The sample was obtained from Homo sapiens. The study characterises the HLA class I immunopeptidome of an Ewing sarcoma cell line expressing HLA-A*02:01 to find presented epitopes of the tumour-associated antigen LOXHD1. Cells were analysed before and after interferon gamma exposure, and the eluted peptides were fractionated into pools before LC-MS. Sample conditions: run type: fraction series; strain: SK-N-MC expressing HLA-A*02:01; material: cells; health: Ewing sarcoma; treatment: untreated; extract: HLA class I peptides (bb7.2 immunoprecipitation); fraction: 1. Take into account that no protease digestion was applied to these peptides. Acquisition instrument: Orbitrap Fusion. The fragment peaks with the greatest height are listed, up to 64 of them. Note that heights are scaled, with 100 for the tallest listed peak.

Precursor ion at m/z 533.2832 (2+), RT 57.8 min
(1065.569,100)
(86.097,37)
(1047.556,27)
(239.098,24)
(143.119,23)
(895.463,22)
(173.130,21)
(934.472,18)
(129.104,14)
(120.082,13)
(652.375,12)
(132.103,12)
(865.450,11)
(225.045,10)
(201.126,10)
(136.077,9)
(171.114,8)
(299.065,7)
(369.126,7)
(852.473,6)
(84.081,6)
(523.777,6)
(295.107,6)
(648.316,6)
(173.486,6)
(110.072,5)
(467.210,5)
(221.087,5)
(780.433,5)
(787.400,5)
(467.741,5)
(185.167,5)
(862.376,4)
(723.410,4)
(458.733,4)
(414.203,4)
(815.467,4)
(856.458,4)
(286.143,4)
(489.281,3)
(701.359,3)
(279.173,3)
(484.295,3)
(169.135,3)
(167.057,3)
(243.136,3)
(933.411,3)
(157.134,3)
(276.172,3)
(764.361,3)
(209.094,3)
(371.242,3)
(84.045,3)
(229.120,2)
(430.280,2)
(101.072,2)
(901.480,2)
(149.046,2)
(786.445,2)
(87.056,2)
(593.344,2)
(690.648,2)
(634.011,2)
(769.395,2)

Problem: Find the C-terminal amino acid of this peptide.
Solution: L/I, leucine or isoleucine.

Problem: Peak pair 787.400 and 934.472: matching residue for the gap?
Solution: The spacing of 147.072 matches phenylalanine (F), whose residue mass is 147.068.

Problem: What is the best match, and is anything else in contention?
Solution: GLDGAGKSTFL
Assignment confidence: secure

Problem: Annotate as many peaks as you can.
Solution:
* 84.081 = imm K-NH3
* 86.097 = imm L/I
* 120.082 = imm F
* 132.103 = y1
* 143.119 = a2
* 171.114 = b2
* 279.173 = y2
* 286.143 = b3
* 414.203 = b5
* 458.733 = b10-H2O 2+
* 467.741 = b10 2+
* 652.375 = y6
* 723.410 = y7
* 769.395 = b9-H2O
* 780.433 = y8
* 787.400 = b9
* 895.463 = y9
* 934.472 = b10
* 1065.569 = precursor

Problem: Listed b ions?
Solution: b2, b3, b5, b9 and b10.

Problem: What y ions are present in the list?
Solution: y1, y2, y6, y7, y8 and y9.

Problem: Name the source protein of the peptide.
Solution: ADP-ribosylation factor-like protein 10 (ARL10, Q8N8L6), residues 84 to 94.